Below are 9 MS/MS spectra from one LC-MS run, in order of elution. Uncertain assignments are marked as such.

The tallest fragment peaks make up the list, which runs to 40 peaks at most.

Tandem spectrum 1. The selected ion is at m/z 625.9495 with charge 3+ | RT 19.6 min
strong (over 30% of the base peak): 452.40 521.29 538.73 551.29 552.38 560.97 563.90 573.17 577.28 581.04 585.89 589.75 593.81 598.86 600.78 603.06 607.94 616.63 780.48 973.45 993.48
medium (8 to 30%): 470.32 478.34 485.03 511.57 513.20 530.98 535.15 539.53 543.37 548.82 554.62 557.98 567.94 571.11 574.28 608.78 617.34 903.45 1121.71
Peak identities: nothing assigned
Rank 1: none found

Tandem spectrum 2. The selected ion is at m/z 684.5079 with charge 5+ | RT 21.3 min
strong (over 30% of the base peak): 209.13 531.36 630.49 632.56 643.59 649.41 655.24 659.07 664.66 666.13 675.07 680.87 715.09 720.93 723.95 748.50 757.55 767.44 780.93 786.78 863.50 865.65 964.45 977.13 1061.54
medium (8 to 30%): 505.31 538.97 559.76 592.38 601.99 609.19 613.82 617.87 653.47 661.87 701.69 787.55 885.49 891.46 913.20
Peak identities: nothing assigned
Rank 1: no reliable match

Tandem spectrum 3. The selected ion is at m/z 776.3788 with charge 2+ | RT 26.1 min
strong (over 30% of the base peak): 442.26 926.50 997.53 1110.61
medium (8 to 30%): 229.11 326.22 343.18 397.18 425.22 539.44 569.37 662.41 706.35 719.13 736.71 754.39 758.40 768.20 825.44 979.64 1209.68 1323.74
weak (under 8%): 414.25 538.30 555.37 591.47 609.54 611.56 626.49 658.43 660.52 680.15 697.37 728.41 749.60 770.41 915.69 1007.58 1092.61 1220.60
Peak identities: 569.37: y_5 | 697.37: y_6 +Q | 754.39: y_7 +G | 825.44: y_8 +A | 926.50: y_9 +T | 997.53: y_10 +A | 1110.61: y_11 +I | 1209.68: y_12 +V | 1323.74: y_13 +N | 662.41: y_13^2 | 229.11: b_2 +(cam)-NG | 343.18: b_3 +N | 442.26: b_4 +V | 555.37: b_5 +I | 626.49: b_6 +A | 1092.61: y_11-H2O | 326.22: b_3-NH3 | 425.22: b_4-NH3 | 538.30: b_5-NH3 | 609.54: b_6-NH3 | 414.25: a_4 | 770.41: a_8 | 768.20: prec-NH3^2
Rank 1: (cam)-NGNVIATAGQGYSSR - uncertain, 60%; else something unlisted - uncertain, 40%

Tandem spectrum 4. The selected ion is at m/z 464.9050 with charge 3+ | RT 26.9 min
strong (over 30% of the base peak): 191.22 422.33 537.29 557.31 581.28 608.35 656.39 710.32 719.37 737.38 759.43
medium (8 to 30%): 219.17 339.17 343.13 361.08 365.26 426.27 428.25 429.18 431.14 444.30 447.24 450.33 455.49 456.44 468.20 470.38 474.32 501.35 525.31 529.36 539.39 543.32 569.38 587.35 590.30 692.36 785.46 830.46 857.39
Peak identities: 365.26: y_3 +FAK | 422.33: y_4 +G | 537.29: y_5 +N(deam) | 608.35: y_6 +A | 737.38: y_7 +E | 428.25: b_4 | 557.31: b_5 +E | 656.39: b_6 +V | 785.46: b_7 +E | 474.32: y_9-H2O^2 | 529.36: a_5
Rank 1: DKAIEVEAN(deam)GFAK - secure, 98%

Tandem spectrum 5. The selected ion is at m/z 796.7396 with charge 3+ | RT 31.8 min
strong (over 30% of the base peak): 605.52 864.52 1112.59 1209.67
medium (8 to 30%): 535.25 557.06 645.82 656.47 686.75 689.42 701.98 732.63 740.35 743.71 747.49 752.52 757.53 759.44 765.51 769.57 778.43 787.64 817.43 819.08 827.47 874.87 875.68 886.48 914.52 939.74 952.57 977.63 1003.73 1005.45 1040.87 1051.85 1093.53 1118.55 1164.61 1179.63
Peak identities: 656.47: y_6 | 886.48: y_8 +TE | 1112.59: y_10 +PE | 557.06: y_10^2 | 1209.67: y_11 +P | 605.52: y_11^2 | 765.51: b_6 | 864.52: b_7 +V | 977.63: b_8 +L | 1179.63: b_10 +SD | 747.49: b_6-H2O
Rank 1: (cam)-VHQITEVLSDPPETEPVDVAR - outside chance, 25%; else VH(cam)QITEVLSDPPETEPVDVAR - outside chance, 10%; else something unlisted - favoured, 65%
Same sequence; the site is what is uncertain.

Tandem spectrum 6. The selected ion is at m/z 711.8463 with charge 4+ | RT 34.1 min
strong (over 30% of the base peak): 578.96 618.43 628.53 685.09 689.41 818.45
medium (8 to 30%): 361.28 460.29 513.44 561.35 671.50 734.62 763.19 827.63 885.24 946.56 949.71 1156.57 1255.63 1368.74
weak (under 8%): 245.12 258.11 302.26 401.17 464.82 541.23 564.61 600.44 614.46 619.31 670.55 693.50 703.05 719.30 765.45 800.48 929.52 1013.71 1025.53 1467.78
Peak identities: 361.28: y_3 +SVR | 460.29: y_4 +V | 561.35: y_5 +T | 618.43: y_6 +G | 689.41: y_7 +A | 818.45: y_8 +E | 946.56: y_9 +Q | 765.45: b_7 | 1025.53: b_9 +PY | 513.44: b_9^2 | 1156.57: b_10 +M | 578.96: b_10^2 | 1255.63: b_11 +V | 628.53: b_11^2 | 1368.74: b_12 +I | 685.09: b_12^2 | 1467.78: b_13 +V | 734.62: b_13^2 | 763.19: b_14^2 +G | 827.63: b_15^2 +E | 885.24: b_16^2 +D | 949.71: b_17^2 +E | 1013.71: b_18^2 +Q | 600.44: y_6-H2O | 671.50: y_7-H2O | 800.48: y_8-H2O | 929.52: y_9-NH3 | 619.31: y_6 M+1
Rank 1: AGHDDRLPYMVIVGEDEQEAGTVSVR via the M+1 peak - secure, 99%

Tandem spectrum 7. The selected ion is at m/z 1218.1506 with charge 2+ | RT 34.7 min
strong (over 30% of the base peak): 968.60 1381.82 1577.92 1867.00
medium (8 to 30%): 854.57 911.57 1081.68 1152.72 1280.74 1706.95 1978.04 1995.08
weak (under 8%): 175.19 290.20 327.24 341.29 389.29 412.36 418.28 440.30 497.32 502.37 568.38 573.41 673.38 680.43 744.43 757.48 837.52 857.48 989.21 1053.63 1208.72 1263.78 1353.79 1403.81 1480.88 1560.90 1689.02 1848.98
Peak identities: 175.19: y_1 +R | 290.20: y_2 +D | 389.29: y_3 +V | 502.37: y_4 +I | 573.41: y_5 +A | 757.48: y_7 +PS | 854.57: y_8 +P | 911.57: y_9 +G | 968.60: y_10 +G | 1081.68: y_11 +I | 1152.72: y_12 +A | 1280.74: y_13 +Q | 1381.82: y_14 +T | 1480.88: y_15 +V | 1577.92: y_16 +P | 1706.95: y_17 +E | 1867.00: y_18 +C(cam) | 1995.08: y_19 +Q | 341.29: b_4 | 440.30: b_5 +V | 568.38: b_6 +Q | 857.48: b_8 +C(cam)E | 1053.63: b_10 +PV | 1353.79: b_13 +TQA | 837.52: y_8-NH3 | 1263.78: y_13-NH3 | 1560.90: y_16-NH3 | 1689.02: y_17-H2O | 1848.98: y_18-H2O | 1978.04: y_19-NH3 | 989.21: y_19-H2O^2 | 412.36: a_5 | 1208.72: prec-H2O^2
Rank 1: IAVGVQC(cam)EPVTQAIGGPPSAIVDR via the M+1 peak - probable, 90%

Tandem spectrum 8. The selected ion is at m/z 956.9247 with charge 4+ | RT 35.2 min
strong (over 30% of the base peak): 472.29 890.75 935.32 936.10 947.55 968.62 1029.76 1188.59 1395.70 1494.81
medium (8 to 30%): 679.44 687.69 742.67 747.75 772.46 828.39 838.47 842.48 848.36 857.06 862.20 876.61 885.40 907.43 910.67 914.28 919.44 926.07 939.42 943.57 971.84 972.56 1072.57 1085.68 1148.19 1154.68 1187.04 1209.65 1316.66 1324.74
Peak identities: 472.29: y_4 | 943.57: y_9 | 1072.57: y_10 +E | 1209.65: y_11 +H | 1324.74: y_12 +D | 1395.70: y_13 +A | 1494.81: y_14 +V | 862.20: y_16^2 +DL | 890.75: y_17^2 +G | 971.84: y_18^2 +Y | 1029.76: y_19^2 +D | 1148.19: y_32^3
Rank 1: LGPN(deam)GDDFGHDLGDDQIDYGDLVADHEGAEVDPVTR - favoured, 80%; else LGPNGDDFGHDLGDDQ(deam)IDYGDLVADHEGAEVDPVTR - outside chance, 5%; else something unlisted - outside chance, 15%
Same sequence; the site is what is uncertain.

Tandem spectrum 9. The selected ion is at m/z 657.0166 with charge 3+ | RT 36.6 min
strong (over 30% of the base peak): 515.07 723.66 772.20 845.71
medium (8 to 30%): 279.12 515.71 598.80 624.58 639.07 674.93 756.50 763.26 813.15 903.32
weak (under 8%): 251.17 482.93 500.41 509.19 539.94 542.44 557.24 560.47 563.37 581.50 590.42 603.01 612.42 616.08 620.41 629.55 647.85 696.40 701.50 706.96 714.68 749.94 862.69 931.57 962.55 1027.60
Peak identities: 581.50: y_4 | 696.40: y_5 +D | 624.58: y_10^2 | 674.93: y_11^2 +T | 723.66: y_12^2 +P | 772.20: y_13^2 +P | 515.07: y_13^3 | 845.71: y_14^2 +F | 903.32: y_15^2 +D | 279.12: b_2 +YD | 620.41: b_5 +FPP | 931.57: b_8 +TPL | 598.80: b_15^3 | 563.37: y_4-H2O | 763.26: y_13-H2O^2 | 251.17: a_2
Rank 1: YDFPPTPLLLDDLHRR via the M+1 peak - secure, 99%

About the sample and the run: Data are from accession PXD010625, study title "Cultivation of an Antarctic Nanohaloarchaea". Sample conditions: run type: fraction series; organism: Candidatus Nanohaloarchaeum antarcticus with Halorubrum lacusprofundi (enrichment co-culture); material: cells (whole cell protein extract); extract: SDS-PAGE gel slice, in-gel trypsin digest; fraction: gel slice 95-175 kDa. Cleavage enzyme: trypsin. What were the spectra measured on? Orbitrap Fusion Lumos. Fragments were measured at unit resolution, so match them within 0.5 m/z.